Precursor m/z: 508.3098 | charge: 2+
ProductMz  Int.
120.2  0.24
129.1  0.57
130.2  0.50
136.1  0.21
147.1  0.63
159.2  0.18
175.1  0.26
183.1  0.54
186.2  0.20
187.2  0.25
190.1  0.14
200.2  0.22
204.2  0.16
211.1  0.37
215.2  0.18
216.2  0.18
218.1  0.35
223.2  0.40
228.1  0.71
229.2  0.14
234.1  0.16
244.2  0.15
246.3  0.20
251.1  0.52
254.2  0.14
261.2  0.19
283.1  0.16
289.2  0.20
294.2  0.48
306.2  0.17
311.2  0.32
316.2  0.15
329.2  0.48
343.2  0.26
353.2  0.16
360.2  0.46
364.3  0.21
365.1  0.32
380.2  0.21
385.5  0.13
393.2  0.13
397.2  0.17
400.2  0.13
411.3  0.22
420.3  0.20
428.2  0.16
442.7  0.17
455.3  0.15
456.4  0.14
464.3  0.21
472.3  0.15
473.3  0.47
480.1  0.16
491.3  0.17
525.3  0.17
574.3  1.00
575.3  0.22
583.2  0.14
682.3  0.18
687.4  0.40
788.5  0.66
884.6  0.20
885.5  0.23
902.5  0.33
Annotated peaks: 147.1: y1 +K, 246.3: y2 +V, 360.2: y3 +N, 473.3: y4 +L, 574.3: y5 +T, 687.4: y6 +L, 788.5: y7 +T, 902.5: y8 +N, 228.1: b2 +LN, 329.2: b3 +T, 129.1: y1-18, 885.5: y8-17, 211.1: b2-17, 311.2: b3-18, 525.3: b5-18, 200.2: a2, 575.3: y5 13C
Plausible peptides:
* LNTLTLNVK (0.99)
Mods: none
Precursor mass error: -2.3 ppm
Cleavages seen: 8 of 8
Source protein: Flotillin-1 (FLOT1, O75955)
Residues: 43-51
Measured neutral mass: 1014.605 Da
Specificity: one end was not made by the enzyme

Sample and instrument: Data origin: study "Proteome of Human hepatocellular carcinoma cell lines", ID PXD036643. The sample originates from Homo sapiens. Conditions of this sample: run type: fraction series; strain: HCCLM3; material: cultured cells; health: hepatocellular carcinoma; medium: DMEM with 10% fetal bovine serum; extract: whole-cell lysate tryptic peptides, high-pH reversed-phase fractionated; fraction: 5. Digestion of the proteins employed trypsin. Acquisition: HCD on Q Exactive HF. Fragment m/z values are accurate only to about 0.5.